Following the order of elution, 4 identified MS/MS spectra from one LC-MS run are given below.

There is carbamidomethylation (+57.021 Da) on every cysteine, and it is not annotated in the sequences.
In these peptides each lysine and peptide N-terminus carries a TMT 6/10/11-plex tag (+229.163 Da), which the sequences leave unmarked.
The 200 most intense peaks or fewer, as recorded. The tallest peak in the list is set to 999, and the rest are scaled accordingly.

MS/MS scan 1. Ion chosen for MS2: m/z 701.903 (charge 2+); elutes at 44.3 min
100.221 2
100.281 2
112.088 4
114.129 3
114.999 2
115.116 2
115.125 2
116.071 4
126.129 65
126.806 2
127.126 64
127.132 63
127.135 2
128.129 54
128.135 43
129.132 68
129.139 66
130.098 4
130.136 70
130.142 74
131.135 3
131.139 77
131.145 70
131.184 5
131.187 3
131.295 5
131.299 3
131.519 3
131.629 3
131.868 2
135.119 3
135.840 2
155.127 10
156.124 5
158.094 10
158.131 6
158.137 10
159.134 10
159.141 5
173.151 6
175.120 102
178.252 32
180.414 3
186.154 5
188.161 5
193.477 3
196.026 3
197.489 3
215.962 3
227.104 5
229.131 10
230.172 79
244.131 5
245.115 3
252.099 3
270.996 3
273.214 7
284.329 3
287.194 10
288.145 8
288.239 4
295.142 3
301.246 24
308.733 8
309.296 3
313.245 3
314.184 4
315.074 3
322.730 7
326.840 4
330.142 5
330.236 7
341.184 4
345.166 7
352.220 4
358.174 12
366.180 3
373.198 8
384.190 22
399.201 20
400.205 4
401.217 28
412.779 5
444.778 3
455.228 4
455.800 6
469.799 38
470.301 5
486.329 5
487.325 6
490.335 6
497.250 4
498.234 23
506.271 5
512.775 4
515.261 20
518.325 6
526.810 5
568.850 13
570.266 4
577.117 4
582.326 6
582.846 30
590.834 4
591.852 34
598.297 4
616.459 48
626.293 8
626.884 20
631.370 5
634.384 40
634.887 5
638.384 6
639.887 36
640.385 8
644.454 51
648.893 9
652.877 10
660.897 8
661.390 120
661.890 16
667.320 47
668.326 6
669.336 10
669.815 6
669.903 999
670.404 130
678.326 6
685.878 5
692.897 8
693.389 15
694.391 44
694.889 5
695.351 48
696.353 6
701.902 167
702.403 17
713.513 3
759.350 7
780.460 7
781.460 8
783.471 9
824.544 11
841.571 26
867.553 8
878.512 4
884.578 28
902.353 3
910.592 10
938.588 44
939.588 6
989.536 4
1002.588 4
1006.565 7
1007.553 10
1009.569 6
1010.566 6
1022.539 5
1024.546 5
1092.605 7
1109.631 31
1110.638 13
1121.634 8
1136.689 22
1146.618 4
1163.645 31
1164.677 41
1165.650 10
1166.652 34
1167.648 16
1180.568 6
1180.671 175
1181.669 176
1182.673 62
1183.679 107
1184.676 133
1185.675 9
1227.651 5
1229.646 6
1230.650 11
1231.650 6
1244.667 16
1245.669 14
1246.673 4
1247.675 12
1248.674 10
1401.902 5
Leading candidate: GKPM[Oxidation]NPER
Reliability: probable
Other candidates: -
Monoisotopic mass: 1401.7804 Da
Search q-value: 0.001
Protein: Zinc metalloprotease (Dhaf_3701, B8FR30)
Precursor neutral mass: 1401.791 Da
Fragment ions:
112.088,imm R-NH3
126.129,reporter
127.126,reporter
127.132,reporter
127.135,reporter
128.129,reporter
128.135,reporter
129.132,reporter
129.139,reporter
130.136,reporter
130.142,reporter
131.135,reporter
131.139,reporter
131.145,reporter
158.094,y1-NH3
175.120,y1
230.172,intact tag
287.194,b1
384.190,y3-NH3
401.217,y3
444.778,b4++
497.250,y4-H2O
498.234,y4-NH3
515.261,y4
598.297,y5-CH4SO
616.459,a2
644.454,b2
669.903,prec-CH4SO++
670.404,prec-CH4SO++ 13C
692.897,prec-H2O++
693.389,prec-NH3++
695.351,y6-CH4SO
696.353,y6-CH4SO 13C
701.902,prec++
702.403,prec++ 13C
713.513,a3
759.350,y6
824.544,b4-CH4SO
938.588,b5-CH4SO
939.588,b5-CH4SO 13C
1002.588,b5
1164.677,b7-CH4SO

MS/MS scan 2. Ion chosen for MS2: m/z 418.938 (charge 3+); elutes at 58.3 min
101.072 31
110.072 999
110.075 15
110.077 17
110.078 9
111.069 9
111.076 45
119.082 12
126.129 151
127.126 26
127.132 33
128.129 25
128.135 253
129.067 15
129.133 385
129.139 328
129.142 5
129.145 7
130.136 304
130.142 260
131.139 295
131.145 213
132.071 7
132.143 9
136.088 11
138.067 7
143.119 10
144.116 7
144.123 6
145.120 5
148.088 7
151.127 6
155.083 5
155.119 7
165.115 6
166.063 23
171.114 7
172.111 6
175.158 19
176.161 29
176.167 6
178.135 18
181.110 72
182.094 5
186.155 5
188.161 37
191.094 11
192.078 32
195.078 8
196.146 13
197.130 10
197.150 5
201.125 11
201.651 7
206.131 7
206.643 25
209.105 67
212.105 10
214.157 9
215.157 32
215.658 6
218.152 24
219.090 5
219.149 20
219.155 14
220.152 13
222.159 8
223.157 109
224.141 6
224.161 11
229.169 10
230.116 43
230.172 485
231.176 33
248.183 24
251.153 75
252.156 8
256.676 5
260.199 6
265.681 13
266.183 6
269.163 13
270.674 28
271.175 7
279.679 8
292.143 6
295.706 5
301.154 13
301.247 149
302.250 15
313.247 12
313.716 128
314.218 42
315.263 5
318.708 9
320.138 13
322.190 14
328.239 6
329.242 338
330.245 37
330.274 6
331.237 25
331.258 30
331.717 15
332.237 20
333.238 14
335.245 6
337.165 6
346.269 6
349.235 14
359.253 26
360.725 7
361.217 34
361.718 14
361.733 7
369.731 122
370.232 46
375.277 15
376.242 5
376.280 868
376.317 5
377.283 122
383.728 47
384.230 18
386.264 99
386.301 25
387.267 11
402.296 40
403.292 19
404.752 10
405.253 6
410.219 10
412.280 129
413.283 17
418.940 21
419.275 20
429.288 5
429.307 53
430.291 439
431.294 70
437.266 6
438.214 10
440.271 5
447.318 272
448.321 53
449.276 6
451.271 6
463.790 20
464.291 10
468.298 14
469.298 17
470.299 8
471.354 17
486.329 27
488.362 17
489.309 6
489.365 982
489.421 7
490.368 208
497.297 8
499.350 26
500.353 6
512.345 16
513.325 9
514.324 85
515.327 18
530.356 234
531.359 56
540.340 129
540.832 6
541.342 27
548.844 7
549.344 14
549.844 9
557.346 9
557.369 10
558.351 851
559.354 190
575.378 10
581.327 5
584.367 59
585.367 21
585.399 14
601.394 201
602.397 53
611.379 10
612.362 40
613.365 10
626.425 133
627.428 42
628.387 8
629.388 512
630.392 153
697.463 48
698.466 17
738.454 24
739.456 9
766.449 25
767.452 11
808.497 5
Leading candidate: VTQAHLK
Reliability: confident
Other candidates: -
Monoisotopic mass: 1253.7862 Da
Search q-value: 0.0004
Protein: Rhodanese domain protein (Dhaf_1225, B8G167)
Precursor neutral mass: 1253.792 Da
Fragment ions:
101.072,imm Q
110.072,imm H
126.129,reporter
127.126,reporter
127.132,reporter
128.129,reporter
128.135,reporter
129.133,reporter
129.139,reporter
129.142,reporter
129.145,reporter
130.136,reporter
130.142,reporter
131.139,reporter
131.145,reporter
132.143,reporter 13C
181.110,int(AH-CO)
209.105,int(AH)
212.105,int(TQ-H2O)
223.157,int(HL-CO)
224.161,int(HL-CO) 13C
230.116,int(TQ)
230.172,intact tag
231.176,intact tag 13C
251.153,int(HL)
252.156,int(HL) 13C
301.154,int(TQA)
301.247,a1
302.250,a1 13C
313.716,y3++
314.218,y3++ 13C
322.190,int(AHL)
329.242,b1
330.245,b1 13C
337.165,int(QAH)
349.235,y4++
359.253,y1-NH3
376.280,y1
377.283,y1 13C
383.728,b5++
384.230,b5++ 13C
402.296,a2
404.752,y5-NH3++
405.253,y5-NH3++ 13C
412.280,b2-H2O
413.283,b2-H2O 13C
418.940,prec+++
419.275,prec+++ 13C
430.291,b2
431.294,b2 13C
438.214,int(TQAH)
440.271,b6++
463.790,y6++
464.291,y6++ 13C
471.354,y2-H2O
489.365,y2
490.368,y2 13C
530.356,a3
531.359,a3 13C
540.340,b3-H2O
541.342,b3-H2O 13C
558.351,b3
559.354,b3 13C
601.394,a4
602.397,a4 13C
611.379,b4-H2O
612.362,b4-NH3
613.365,b4-NH3 13C
626.425,y3
627.428,y3 13C
629.388,b4
630.392,b4 13C
697.463,y4
698.466,y4 13C
738.454,a5
739.456,a5 13C
766.449,b5
767.452,b5 13C
808.497,y5-NH3

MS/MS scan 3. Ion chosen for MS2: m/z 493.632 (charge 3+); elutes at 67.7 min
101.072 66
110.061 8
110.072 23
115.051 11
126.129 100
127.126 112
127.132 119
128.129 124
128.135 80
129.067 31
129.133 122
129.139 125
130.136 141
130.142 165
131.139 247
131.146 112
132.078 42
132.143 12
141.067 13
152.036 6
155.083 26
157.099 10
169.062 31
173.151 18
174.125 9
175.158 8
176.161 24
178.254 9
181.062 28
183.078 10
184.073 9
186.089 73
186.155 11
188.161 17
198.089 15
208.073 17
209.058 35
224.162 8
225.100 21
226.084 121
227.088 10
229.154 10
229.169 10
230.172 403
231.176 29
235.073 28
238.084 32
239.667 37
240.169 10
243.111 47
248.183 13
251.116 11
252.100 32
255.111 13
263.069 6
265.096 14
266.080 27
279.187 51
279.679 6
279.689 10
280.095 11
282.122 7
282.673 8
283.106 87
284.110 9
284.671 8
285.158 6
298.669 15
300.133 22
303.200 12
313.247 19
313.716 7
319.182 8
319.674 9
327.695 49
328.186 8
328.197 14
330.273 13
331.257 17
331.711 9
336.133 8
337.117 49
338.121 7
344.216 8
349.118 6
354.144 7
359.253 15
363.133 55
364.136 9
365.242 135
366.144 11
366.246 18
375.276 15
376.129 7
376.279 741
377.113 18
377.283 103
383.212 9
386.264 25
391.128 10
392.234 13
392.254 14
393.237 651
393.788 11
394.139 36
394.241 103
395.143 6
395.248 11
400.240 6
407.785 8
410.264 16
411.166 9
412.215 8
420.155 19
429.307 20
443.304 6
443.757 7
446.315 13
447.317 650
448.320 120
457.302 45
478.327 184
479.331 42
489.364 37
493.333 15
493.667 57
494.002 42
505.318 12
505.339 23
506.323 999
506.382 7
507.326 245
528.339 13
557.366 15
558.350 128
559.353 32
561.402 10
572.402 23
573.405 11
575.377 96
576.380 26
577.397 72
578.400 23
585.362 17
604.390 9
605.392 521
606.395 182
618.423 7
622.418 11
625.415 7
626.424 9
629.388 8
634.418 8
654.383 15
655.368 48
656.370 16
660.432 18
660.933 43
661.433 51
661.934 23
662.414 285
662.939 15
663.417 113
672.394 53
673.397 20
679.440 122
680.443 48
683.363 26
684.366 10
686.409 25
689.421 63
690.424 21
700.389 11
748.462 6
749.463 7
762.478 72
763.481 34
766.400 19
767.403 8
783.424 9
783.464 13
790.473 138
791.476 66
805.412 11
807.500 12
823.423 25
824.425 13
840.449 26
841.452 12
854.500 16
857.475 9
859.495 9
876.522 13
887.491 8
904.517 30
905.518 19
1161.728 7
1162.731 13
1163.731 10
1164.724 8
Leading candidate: YIVGQNQAK
Reliability: confident
Other candidates: -
Monoisotopic mass: 1477.8659 Da
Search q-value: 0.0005
Protein: ATP-dependent protease ATPase subunit HslU (hslU, B8FRG8)
Precursor neutral mass: 1477.874 Da
Fragment ions:
101.072,imm Q
126.129,reporter
127.126,reporter
127.132,reporter
128.129,reporter
128.135,reporter
129.133,reporter
129.139,reporter
130.136,reporter
130.142,reporter
131.139,reporter
131.146,reporter
132.143,reporter 13C
157.099,int(VG)
186.089,int(GQ)
224.162,y2++
230.172,intact tag
231.176,intact tag 13C
243.111,int(QN)
279.679,y3-NH3++
285.158,int(VGQ)
300.133,int(GQN)
359.253,y1-NH3
365.242,a1
366.246,a1 13C
376.279,y1
377.283,y1 13C
393.237,b1
394.241,b1 13C
395.248,b1 13C2
429.307,y2-H2O
447.317,y2
448.320,y2 13C
478.327,a2
479.331,a2 13C
506.323,b2
507.326,b2 13C
557.366,y3-H2O
558.350,y3-NH3
559.353,y3-NH3 13C
575.377,y3
576.380,y3 13C
577.397,a3
578.400,a3 13C
605.392,b3
606.395,b3 13C
634.418,a4
662.414,b4
663.417,b4 13C
672.394,y4-NH3
673.397,y4-NH3 13C
689.421,y4
690.424,y4 13C
762.478,a5
763.481,a5 13C
790.473,b5
791.476,b5 13C
857.475,y6-NH3
876.522,a6
887.491,b6-NH3
904.517,b6
905.518,b6 13C

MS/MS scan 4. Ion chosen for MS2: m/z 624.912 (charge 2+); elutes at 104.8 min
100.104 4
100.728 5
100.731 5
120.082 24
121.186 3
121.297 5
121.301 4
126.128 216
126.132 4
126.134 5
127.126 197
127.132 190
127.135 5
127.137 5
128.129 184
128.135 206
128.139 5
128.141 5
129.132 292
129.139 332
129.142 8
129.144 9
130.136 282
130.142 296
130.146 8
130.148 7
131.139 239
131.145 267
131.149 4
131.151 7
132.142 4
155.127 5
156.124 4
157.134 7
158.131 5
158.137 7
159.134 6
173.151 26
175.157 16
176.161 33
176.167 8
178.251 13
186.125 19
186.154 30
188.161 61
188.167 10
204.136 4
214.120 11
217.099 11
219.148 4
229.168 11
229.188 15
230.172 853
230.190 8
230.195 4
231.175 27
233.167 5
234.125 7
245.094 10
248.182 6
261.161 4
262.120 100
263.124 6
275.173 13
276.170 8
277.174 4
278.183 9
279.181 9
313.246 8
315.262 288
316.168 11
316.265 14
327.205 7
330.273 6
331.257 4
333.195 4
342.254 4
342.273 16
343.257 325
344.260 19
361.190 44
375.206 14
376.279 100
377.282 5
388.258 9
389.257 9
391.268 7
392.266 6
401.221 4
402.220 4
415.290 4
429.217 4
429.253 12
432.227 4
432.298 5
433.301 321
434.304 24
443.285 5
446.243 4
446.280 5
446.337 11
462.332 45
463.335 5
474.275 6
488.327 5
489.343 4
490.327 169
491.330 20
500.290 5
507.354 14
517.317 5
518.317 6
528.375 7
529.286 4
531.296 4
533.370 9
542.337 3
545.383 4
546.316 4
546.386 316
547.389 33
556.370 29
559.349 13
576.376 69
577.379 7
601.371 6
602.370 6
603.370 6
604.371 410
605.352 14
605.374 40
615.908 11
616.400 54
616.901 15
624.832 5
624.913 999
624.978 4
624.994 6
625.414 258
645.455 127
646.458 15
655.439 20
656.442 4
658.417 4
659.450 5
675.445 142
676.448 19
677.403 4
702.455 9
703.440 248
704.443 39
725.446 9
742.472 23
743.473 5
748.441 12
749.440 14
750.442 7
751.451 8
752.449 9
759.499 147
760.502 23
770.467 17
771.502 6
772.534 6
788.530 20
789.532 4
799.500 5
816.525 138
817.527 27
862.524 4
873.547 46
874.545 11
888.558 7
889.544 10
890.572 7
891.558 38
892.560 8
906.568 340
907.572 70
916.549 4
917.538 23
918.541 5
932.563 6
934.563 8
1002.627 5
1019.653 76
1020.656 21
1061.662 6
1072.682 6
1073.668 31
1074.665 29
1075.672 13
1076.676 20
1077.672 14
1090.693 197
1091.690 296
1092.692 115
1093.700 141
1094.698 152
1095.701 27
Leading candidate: IFNVLGK
Reliability: confident
Other candidates: -
Monoisotopic mass: 1247.8007 Da
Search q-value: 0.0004
Protein: ATP synthase subunit beta (atpD, B8FZ34)
Precursor neutral mass: 1247.809 Da
Fragment ions:
120.082,imm F
126.128,reporter
126.132,reporter
126.134,reporter
127.126,reporter
127.132,reporter
127.135,reporter
127.137,reporter
128.129,reporter
128.135,reporter
128.139,reporter
128.141,reporter
129.132,reporter
129.139,reporter
129.142,reporter
129.144,reporter
130.136,reporter
130.142,reporter
130.146,reporter
130.148,reporter
131.139,reporter
131.145,reporter
131.149,reporter
131.151,reporter
186.125,int(NV-CO)
214.120,int(NV)
230.172,intact tag
231.175,intact tag 13C
234.125,int(FN-CO)
262.120,int(FN)
263.124,int(FN) 13C
315.262,a1
316.265,a1 13C
327.205,int(NVL)
343.257,b1
344.260,b1 13C
361.190,int(FNV)
376.279,y1
377.282,y1 13C
415.290,y2-H2O
433.301,y2
434.304,y2 13C
462.332,a2
463.335,a2 13C
474.275,int(FNVL)
490.327,b2
491.330,b2 13C
528.375,y3-H2O
546.386,y3
547.389,y3 13C
576.376,a3
577.379,a3 13C
604.371,b3
605.374,b3 13C
615.908,prec-H2O++
616.400,prec-NH3++
616.901,prec-NH3++ 13C
624.913,prec++
625.414,prec++ 13C
645.455,y4
646.458,y4 13C
675.445,a4
676.448,a4 13C
703.440,b4
704.443,b4 13C
742.472,y5-NH3
743.473,y5-NH3 13C
759.499,y5
760.502,y5 13C
788.530,a5
789.532,a5 13C
799.500,b5-NH3
816.525,b5
817.527,b5 13C
873.547,b6
874.545,b6 13C
889.544,y6-NH3
906.568,y6
907.572,y6 13C

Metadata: The sample was obtained from Desulfitobacterium hafniense DCB-2. Sample details: strain: DCB-2; material: cells; extract: OFF-Gel peptide fraction; fraction: 12. Digested with trypsin. How were the spectra acquired? On Orbitrap Fusion Lumos, using HCD.